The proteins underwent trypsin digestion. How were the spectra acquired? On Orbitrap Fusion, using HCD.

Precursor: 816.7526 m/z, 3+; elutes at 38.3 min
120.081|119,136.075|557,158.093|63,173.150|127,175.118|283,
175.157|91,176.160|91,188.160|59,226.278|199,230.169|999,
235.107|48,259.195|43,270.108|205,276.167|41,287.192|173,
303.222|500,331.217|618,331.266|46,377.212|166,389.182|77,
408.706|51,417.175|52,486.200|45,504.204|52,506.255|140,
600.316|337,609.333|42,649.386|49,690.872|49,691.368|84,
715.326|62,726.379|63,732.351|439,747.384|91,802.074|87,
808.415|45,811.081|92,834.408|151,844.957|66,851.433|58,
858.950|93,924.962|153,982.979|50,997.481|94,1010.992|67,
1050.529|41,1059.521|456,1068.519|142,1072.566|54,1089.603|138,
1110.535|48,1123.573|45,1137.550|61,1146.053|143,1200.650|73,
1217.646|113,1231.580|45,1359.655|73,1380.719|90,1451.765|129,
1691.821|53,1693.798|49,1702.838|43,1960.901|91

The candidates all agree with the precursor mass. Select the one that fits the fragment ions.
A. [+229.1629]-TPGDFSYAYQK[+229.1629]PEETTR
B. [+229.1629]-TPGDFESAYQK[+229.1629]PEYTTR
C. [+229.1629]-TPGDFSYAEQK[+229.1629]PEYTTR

Answer: A ([+229.1629]-TPGDFSYAYQK[+229.1629]PEETTR).

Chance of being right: 99%
Fragment annotation: 175.118 y1 | 276.167 y2 | 377.212 y3 | 506.255 y4 | 732.351 y6 | 1089.603 y7 | 1217.646 y8 | 609.333 y8²⁺ | 1380.719 y9 | 690.872 y9²⁺ | 1451.765 y10 | 726.379 y10²⁺ | 851.433 y12²⁺ | 924.962 y13²⁺ | 1010.992 y15²⁺ | 1059.521 y16²⁺ | 331.217 b1 | 600.316 b4 | 747.384 b5 | 834.408 b6 | 997.481 b7 | 1068.519 b8 | 1231.580 b9 | 1359.655 b10 | 858.950 b11²⁺ | 1137.550 b16²⁺ | 158.093 y1-NH3 | 715.326 y6-NH3 | 1072.566 y7-NH3 | 1200.650 y8-NH3 | 303.222 a1 | 811.081 parent-NH3³⁺ | 235.107 internal FS | 270.108 internal PGD | 417.175 internal PGDF | 504.204 internal PGDFS | 649.386 internal YQK[+229.1629] | 120.081 imm F | 136.075 imm Y | 230.169 tag ion